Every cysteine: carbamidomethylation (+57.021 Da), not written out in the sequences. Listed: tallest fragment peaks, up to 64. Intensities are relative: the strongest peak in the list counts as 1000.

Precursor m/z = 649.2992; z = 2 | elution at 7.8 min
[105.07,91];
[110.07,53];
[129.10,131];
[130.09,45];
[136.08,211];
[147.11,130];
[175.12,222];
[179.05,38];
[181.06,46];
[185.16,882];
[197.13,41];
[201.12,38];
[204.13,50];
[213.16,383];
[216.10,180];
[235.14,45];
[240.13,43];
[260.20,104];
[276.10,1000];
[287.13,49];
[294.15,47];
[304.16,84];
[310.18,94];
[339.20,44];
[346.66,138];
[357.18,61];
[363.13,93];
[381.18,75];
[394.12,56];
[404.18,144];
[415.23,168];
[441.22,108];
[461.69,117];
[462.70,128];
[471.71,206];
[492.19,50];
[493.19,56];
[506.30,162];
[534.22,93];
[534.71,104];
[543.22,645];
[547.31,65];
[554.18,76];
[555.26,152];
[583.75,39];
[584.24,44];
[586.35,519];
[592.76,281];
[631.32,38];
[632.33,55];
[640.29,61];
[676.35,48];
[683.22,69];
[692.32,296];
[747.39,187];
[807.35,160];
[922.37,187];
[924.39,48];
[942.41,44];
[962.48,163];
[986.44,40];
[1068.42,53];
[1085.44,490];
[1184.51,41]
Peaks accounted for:
| m/z | ion |
|---|---|
| 175.12 | y1+ |
| 304.16 | y2+ |
| 441.22 | y3+ |
| 555.26 | y4+ |
| 692.32 | y5+ |
| 346.66 | y5++ |
| 807.35 | y6+ |
| 404.18 | y6++ |
| 922.37 | y7+ |
| 461.69 | y7++ |
| 1085.44 | y8+ |
| 543.22 | y8++ |
| 1184.51 | y9+ |
| 592.76 | y9++ |
| 213.16 | b2+ |
| 287.13 | y2-NH3+ |
| 1068.42 | y8-NH3+ |
| 534.22 | y8-H2O++ |
| 534.71 | y8-NH3++ |
| 583.75 | y9-H2O++ |
| 584.24 | y9-NH3++ |
| 185.16 | a2+ |
| 640.29 | precursor-H2O++ |
| 394.12 | int YDD |
| 493.19 | int VYDD |
| 110.07 | imm H |
| 136.08 | imm Y |
Best hit: IVYDDHNHER
Assignment confidence: 99%
Precursor mass error: -0.7 ppm
Intensity explained: 54%
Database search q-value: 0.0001
Order not shown by the fragments: none

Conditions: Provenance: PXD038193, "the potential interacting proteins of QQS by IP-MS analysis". Source species: Arabidopsis thaliana. The proteins had been digested by trypsin. Instrument: LTQ (fragmentation by HCD).